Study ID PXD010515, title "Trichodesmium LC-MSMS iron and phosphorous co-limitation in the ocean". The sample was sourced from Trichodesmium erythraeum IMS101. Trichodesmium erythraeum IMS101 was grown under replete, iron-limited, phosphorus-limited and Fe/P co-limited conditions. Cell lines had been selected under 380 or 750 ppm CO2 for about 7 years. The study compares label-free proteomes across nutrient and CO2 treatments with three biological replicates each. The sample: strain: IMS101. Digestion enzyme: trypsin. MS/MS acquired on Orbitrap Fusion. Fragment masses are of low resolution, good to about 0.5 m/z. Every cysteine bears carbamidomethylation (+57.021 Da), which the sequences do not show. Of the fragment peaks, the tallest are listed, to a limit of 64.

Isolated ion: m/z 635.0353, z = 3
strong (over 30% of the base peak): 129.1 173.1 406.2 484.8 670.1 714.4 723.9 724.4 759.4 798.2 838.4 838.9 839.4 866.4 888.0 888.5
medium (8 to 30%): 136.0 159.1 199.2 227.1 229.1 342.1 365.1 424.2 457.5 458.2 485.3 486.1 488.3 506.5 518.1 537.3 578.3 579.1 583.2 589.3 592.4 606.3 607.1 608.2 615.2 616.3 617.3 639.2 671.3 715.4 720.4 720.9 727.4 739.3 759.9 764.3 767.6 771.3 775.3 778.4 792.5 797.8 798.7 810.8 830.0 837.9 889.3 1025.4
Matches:
- KVGTAPFVLVVEAFNRR - probable
Formula: C88H143N25O22
Explained intensity: 22%
Bonds covered: 7 of 16
From protein: Transketolase-like (Tery_0721, Q118C1)
Residues: 564-580
Species: Trichodesmium erythraeum
Observed mass: 1902.084 Da
Order not shown by the fragments: G3-T4, P6-L9, E12-A13, F14-R17
Assignments:
592.4  y4
792.5  y6
723.9  y12^2
759.4  y13^2
838.4  y15^2
888.5  y16^2
229.1  b5^2
457.5  b9^2
775.3  y6-17
537.3  b6-17
720.9  b14-18^2